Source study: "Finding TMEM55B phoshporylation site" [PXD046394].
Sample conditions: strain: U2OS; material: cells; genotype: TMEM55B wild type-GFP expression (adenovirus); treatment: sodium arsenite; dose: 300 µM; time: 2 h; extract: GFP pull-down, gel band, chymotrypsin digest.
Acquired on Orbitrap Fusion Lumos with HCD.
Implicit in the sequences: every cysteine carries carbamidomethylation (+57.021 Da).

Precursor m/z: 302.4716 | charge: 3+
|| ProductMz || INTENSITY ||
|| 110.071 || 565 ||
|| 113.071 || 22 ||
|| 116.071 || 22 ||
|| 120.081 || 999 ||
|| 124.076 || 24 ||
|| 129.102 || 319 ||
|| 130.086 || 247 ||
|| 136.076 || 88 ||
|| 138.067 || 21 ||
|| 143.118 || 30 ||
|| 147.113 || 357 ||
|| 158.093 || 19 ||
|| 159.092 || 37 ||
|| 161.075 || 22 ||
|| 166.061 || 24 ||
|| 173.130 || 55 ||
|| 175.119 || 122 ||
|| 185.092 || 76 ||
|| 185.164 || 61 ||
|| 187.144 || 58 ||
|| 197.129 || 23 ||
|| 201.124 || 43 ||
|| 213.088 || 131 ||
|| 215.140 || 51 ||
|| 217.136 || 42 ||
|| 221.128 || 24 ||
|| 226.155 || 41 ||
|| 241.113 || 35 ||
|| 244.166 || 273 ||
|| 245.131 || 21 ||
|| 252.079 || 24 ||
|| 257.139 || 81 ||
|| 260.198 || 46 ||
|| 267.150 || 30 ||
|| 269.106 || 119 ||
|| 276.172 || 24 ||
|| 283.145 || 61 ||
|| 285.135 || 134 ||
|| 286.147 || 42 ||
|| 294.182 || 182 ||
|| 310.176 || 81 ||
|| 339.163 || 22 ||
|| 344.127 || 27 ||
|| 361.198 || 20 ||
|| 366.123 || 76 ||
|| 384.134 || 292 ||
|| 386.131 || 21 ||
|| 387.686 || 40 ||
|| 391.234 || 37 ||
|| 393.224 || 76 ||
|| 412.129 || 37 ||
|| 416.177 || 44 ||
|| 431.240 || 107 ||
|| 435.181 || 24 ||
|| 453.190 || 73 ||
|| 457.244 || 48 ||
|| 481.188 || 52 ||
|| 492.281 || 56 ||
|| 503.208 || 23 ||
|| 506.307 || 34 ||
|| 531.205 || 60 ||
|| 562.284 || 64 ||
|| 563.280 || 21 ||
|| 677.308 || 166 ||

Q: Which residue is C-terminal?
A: Lysine, symbol K.

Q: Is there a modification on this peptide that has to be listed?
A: Negative.

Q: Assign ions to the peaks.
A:
120.08 imm(F)
110.07 imm(H)
147.11 y1
129.10 y1-H2O
384.13 internal DMH
130.09 y1-NH3
294.18 y2
677.31 y5
285.14 internal HF
213.09 internal PD
269.11 internal MH
431.24 y3
257.14 internal HF-CO
185.09 internal PD-CO
562.28 y4
531.21 internal DMHF
481.19 internal PDMH
416.18 internal MHF
387.69 y6++
241.11 internal MH-CO
344.13 b3
276.17 y2-H2O
339.16 y5++

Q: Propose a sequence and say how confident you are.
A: MPDMHFK, probability 0.99

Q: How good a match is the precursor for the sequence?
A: The theoretical m/z is 302.4718, which gives an error of -0.6 ppm.

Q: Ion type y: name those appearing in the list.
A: y1, y2, y3, y4, y5 and y6.

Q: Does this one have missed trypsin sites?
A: Zero.